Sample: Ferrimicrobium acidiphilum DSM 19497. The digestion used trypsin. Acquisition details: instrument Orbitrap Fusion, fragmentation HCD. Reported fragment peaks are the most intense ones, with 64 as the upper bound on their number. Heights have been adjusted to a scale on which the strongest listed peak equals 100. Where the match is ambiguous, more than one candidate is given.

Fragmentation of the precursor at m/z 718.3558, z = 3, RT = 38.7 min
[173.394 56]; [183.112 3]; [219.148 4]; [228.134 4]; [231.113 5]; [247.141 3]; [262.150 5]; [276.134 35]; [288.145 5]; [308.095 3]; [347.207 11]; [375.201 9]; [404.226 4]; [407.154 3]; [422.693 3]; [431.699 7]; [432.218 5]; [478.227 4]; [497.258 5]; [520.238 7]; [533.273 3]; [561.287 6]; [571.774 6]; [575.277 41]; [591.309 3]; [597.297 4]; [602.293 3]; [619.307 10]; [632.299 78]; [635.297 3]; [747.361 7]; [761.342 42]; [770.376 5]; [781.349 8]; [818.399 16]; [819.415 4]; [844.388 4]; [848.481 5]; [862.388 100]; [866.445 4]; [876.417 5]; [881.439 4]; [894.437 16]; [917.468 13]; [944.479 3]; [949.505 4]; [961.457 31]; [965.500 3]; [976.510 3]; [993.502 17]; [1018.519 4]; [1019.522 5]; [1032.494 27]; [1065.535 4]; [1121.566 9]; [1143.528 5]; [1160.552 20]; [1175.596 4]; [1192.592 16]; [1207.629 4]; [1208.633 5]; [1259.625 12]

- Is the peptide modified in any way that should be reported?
  No modifications to list.

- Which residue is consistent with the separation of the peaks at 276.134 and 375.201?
  The spacing comes out at 99.067. That corresponds to valine (V), residue mass 99.068.

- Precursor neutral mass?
  In daltons, 2152.046, from (m/z − 1.00728) × 3.

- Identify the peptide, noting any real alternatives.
  GAFVGGEYLVQAVTEGPSESR
Estimated confidence: 0.99

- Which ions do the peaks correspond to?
  internal-VQ: 228.134
y2+: 262.150
b3+: 276.134
y5++: 288.145
a4+: 347.207
b4+: 375.201
a5+: 404.226
internal-GGEY: 407.154
y8-H2O++: 422.693
y8++: 431.699
b5+: 432.218
y4+: 478.227
y11-H2O++: 571.774
y5+: 575.277
y6+: 632.299
y7+: 761.342
b8+: 781.349
y8-H2O+: 844.388
y8+: 862.388
a9+: 866.445
b9-H2O+: 876.417
b9+: 894.437
y9+: 961.457
b10+: 993.502
y10+: 1032.494
b11+: 1121.566
y11-NH3+: 1143.528
y11+: 1160.552
b12+: 1192.592
y12+: 1259.625

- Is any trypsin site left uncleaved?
  There are none.

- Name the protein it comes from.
  4-(Hydroxymethyl)benzenesulfonate dehydrogenase TsaD1 (tsaD1, A0A0D8FVS9), residues 477 to 497.